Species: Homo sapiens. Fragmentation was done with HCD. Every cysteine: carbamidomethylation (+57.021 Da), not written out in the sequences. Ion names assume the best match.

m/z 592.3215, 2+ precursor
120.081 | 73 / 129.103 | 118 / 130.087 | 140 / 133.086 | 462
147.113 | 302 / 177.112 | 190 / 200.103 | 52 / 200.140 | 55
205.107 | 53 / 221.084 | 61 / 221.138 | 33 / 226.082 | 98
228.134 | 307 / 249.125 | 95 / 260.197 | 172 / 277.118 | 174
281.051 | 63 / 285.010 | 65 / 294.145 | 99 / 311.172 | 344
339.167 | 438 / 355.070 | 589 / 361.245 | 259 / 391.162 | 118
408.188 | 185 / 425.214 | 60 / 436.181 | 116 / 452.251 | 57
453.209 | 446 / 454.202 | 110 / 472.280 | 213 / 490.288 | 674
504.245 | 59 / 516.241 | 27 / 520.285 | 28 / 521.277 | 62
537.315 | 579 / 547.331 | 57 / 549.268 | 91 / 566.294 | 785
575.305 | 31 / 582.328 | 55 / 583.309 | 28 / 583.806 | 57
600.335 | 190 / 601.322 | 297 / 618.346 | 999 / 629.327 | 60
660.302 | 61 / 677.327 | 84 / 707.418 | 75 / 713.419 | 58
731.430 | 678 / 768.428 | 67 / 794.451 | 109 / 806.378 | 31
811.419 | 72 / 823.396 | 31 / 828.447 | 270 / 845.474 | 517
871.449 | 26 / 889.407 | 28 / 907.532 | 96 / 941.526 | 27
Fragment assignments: y1-H2O at 129.103 | y1-NH3 at 130.087 | y1 at 147.113 | internal-NL-CO at 200.140 | b2 at 226.082 | internal-NL at 228.134 | y2 at 260.197 | a3 at 311.172 | b3 at 339.167 | y3 at 361.245 | a4 at 425.214 | b4-NH3 at 436.181 | b4 at 453.209 | y4-H2O at 472.280 | y4 at 490.288 | b5-NH3 at 549.268 | b5 at 566.294 | precursor-H2O²⁺ at 583.309 | precursor-NH3²⁺ at 583.806 | y5-H2O at 600.335 | y5-NH3 at 601.322 | y5 at 618.346 | b6-NH3 at 677.327 | y6-H2O at 713.419 | y6 at 731.430 | b7 at 823.396 | y7-NH3 at 828.447 | y7 at 845.474 | y8-NH3 at 941.526
Best candidate: (pyro)-QNLNLQETLK
Probability correct: 99%
Other possibilities: none close
Modified residues: cyclisation to pyroglutamate on the N-terminus
Elemental formula: C51H86N14O18
Monoisotopic mass: 1182.6245 Da
Matched intensity: 66%
Cleavages seen: 8 of 9
From protein: Oxidized low-density lipoprotein receptor 1 (OLR1, P78380)
Location: 126-135
Observed mass: 1182.628 Da
Order not shown by the fragments: Q1-N2